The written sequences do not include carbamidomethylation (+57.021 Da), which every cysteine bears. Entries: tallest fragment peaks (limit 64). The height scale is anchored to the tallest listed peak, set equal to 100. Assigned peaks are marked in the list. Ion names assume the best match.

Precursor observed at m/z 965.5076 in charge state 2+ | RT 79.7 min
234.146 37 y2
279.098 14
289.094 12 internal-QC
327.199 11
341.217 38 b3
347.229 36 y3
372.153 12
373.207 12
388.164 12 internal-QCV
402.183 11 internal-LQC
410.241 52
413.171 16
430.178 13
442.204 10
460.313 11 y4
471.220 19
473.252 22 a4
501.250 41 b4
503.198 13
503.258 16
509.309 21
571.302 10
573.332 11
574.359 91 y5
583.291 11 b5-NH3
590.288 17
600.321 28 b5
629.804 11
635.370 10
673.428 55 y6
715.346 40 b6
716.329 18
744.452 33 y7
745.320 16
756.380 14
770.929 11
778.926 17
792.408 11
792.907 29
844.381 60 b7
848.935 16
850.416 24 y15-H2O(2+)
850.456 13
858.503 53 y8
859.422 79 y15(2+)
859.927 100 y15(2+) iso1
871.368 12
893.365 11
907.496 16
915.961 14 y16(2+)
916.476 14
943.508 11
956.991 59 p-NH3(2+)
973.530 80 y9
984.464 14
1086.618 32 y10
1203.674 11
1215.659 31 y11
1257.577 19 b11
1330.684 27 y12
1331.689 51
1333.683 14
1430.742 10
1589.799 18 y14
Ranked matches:
* VLQCVDELDNAVNLISK	99%
Molecular formula: C82H140N22O29S | Theoretical neutral mass: 1928.9877 Da | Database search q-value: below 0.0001 | Observed mass: 1929.001 Da

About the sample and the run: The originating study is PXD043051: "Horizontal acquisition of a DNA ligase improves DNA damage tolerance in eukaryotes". This one is from Adineta vaga. Proteins were proteolysed with trypsin. Analysis was carried out on timsTOF Pro.